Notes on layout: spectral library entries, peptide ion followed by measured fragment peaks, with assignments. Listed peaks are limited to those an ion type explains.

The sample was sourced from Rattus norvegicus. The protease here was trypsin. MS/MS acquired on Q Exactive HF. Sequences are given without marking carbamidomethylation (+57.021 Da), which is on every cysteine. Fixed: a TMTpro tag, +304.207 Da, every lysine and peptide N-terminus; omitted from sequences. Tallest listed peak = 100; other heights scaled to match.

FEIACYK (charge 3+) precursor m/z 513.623
120.081 ... 7 <F immonium>; 136.076 ... 36 <Y immonium>; 232.075 ... 3 <int(AC)>; 305.214 ... 15 <cleaved tag>; 424.288 ... 5 <a1>;
451.320 ... 66 <y1>; 452.283 ... 23 <b1>; 553.330 ... 11 <a2>; 581.325 ... 100 <b2>; 614.383 ... 48 <y2>;
666.415 ... 12 <a3>; 694.409 ... 56 <b3>; 737.452 ... 3 <a4>; 765.447 ... 31 <b4>; 774.414 ... 20 <y3>;
845.450 ... 5 <y4>; 897.482 ... 3 <a5>; 925.477 ... 4 <b5>
Certainty: 0.99

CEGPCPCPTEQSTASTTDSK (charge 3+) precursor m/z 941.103
171.113 ... 3 <int(PT-CO)>; 181.097 ... 4 <int(PT-H2O)>; 199.108 ... 5 <int(PT)>; 230.096 ... 9 <int(PC-CO)>; 258.091 ... 14 <int(PC)>;
305.214 ... 4 <cleaved tag>; 310.140 ... 8 <int(PTE-H2O)>; 328.150 ... 6 <int(PTE)>; 451.320 ... 12 <y1>; 456.210 ... 14 <int(PTEQ)>;
465.245 ... 9 <b1>; 538.352 ... 29 <y2>; 543.241 ... 4 <int(PTEQS)>; 566.292 ... 2 <a2>; 585.233 ... 4 <int(PCPTE)>;
594.287 ... 16 <b2>; 651.309 ... 24 <b3>; 653.379 ... 22 <y3>; 713.293 ... 6 <int(PCPTEQ)>; 748.362 ... 3 <b4>;
754.426 ... 28 <y4>; 837.463 ... 3 <y5-H2O>; 855.474 ... 20 <y5>; 880.397 ... 22 <a5>; 890.381 ... 3 <b5-H2O>;
908.392 ... 100 <b5>; 924.496 ... 4 <y6-H2O>; 995.532 ... 2 <y7-H2O>; 1013.543 ... 18 <y7>; 1096.582 ... 2 <y8-H2O>;
1114.591 ... 10 <y8>; 1137.481 ... 23 <a7>; 1165.476 ... 77 <b7>; 1183.612 ... 2 <y9-H2O>; 1201.623 ... 13 <y9>;
1312.656 ... 3 <y10-NH3>; 1329.682 ... 5 <y10>; 1345.564 ... 4 <b9-H2O>; 1363.575 ... 9 <b9>; 1474.611 ... 4 <b10-H2O>;
1492.619 ... 13 <b10>; 1620.668 ... 3 <b11>; 1656.824 ... 6 <y13>; 1707.711 ... 2 <b12>
Certainty: 0.99

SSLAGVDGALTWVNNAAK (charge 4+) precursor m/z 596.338
157.097 ... 5 <int(GV)>; 159.092 ... 21 <W immonium>; 173.056 ... 4 <int(DG)>; 229.093 ... 4 <int(NN)>; 244.093 ... 9 <int(DGA)>;
260.139 ... 5 <int(TW-CO)>; 272.124 ... 7 <int(GVD)>; 288.134 ... 9 <int(TW)>; 300.130 ... 3 <int(NNA)>; 305.214 ... 8 <cleaved tag>;
343.161 ... 3 <int(AGVD)>; 392.246 ... 5 <b1>; 451.320 ... 57 <y1>; 461.268 ... 4 <b2-H2O>; 479.278 ... 18 <b2>;
522.357 ... 59 <y2>; 564.368 ... 8 <a3>; 574.352 ... 5 <b3-H2O>; 592.362 ... 41 <b3>; 593.394 ... 17 <y3>;
663.399 ... 41 <b4>; 692.426 ... 5 <a5>; 707.438 ... 11 <y4>; 720.421 ... 100 <b5>; 791.494 ... 4 <a6>;
804.453 ... 9 <y5-NH3>; 819.489 ... 19 <b6>; 821.480 ... 22 <y5>; 903.522 ... 6 <y6-NH3>; 920.548 ... 11 <y6>;
934.517 ... 5 <b7>; 991.538 ... 13 <b8>; 1106.629 ... 4 <y7>; 1258.697 ... 4 <b11-H2O>; 1276.707 ... 4 <b11>;
1444.777 ... 4 <b12-H2O>
Certainty: 0.99

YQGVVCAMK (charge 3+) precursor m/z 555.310
136.076 ... 1 <Y immonium>; 204.080 ... 10 <int(CA-CO)>; 232.075 ... 6 <int(CA)>; 232.111 ... 1 <int(VC-CO)>; 260.106 ... 3 <int(VC)>;
305.214 ... 7 <cleaved tag>; 331.143 ... 2 <int(VCA)>; 363.116 ... 2 <int(CAM)>; 440.283 ... 5 <a1>; 451.320 ... 44 <y1>;
468.278 ... 16 <b1>; 568.341 ... 3 <a2>; 582.360 ... 42 <y2>; 596.336 ... 17 <b2>; 625.364 ... 2 <a3>;
636.331 ... 3 <b3-NH3>; 653.358 ... 100 <b3>; 653.398 ... 23 <y3>; 724.431 ... 26 <a4>; 735.400 ... 2 <b4-NH3>;
752.426 ... 69 <b4>; 796.402 ... 2 <y4-NH3>; 813.428 ... 21 <y4>; 823.501 ... 3 <a5>; 851.494 ... 22 <b5>;
912.496 ... 5 <y5>; 1011.525 ... 2 <b6>
Certainty: 0.99

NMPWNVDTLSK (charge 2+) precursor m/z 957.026
284.139 ... 3 <int(PW)>; 305.215 ... 15 <cleaved tag>; 391.262 ... 4 <a1>; 398.182 ... 7 <int(PWN)>; 419.257 ... 52 <b1>;
451.320 ... 23 <y1>; 497.251 ... 3 <int(PWNV)>; 522.303 ... 22 <a2>; 538.352 ... 30 <y2>; 550.298 ... 52 <b2>;
612.278 ... 5 <int(PWNVD)>; 647.351 ... 4 <b3>; 651.436 ... 14 <y3>; 752.484 ... 30 <y4>; 805.435 ... 11 <a4>;
833.431 ... 14 <b4>; 867.511 ... 28 <y5>; 919.480 ... 6 <a5>; 947.473 ... 20 <b5>; 948.023 ... 5 <precursor-H2O 2+>;
966.580 ... 14 <y6>; 1018.546 ... 4 <a6>; 1046.541 ... 17 <b6>; 1080.624 ... 18 <y7>; 1144.541 ... 3 <b7-NH3>;
1161.569 ... 23 <b7>; 1262.616 ... 10 <b8>; 1266.702 ... 6 <y8>; 1345.745 ... 3 <y9-H2O>; 1346.729 ... 2 <y9-NH3>;
1347.712 ... 3 <a9>; 1357.690 ... 4 <b9-H2O>; 1363.755 ... 44 <y9>; 1375.700 ... 8 <b9>; 1462.730 ... 4 <b10>;
1494.797 ... 8 <y10>; 1913.047 ... 100 <precursor>
Certainty: 0.99